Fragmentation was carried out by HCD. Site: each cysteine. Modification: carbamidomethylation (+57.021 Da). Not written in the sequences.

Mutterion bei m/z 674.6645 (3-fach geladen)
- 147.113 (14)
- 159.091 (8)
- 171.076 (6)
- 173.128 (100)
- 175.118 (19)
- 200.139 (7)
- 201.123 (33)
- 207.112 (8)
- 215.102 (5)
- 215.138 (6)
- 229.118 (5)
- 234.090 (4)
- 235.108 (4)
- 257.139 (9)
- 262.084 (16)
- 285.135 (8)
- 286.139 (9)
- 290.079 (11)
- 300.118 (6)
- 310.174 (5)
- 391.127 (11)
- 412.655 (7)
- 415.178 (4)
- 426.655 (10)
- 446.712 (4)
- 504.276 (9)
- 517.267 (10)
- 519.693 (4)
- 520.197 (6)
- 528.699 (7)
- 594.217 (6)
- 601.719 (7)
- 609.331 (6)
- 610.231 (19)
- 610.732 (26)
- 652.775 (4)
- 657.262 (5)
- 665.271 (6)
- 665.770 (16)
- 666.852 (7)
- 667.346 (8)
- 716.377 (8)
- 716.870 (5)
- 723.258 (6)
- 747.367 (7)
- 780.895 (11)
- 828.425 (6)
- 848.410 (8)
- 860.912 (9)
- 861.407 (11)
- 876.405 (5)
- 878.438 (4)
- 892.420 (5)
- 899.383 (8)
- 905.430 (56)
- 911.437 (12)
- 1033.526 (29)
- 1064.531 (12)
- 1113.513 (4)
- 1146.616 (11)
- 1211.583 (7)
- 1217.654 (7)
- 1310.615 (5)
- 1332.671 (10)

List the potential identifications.
SLTCEVDALKGTNESLER - 99%

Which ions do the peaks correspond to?
ion	m/z
a2	173.128
y8	905.430
b2	201.123
y9	1033.526
y1	175.118
int. TC	262.084
y16++	911.437
int. TCE	391.127
y14++	780.895
int. CE	290.079
y10	1146.616
y15++ M+1	861.407
y12	1332.671
y9++	517.267
int. VDA	286.139
y15++	860.912
y4	504.276
y13++	716.377
y7	848.410
y12++	666.852
y11	1217.654
y6	747.367
int. LT	215.138
y11++	609.331
int. VD	215.102
int. EV	229.118
int. TC-CO	234.090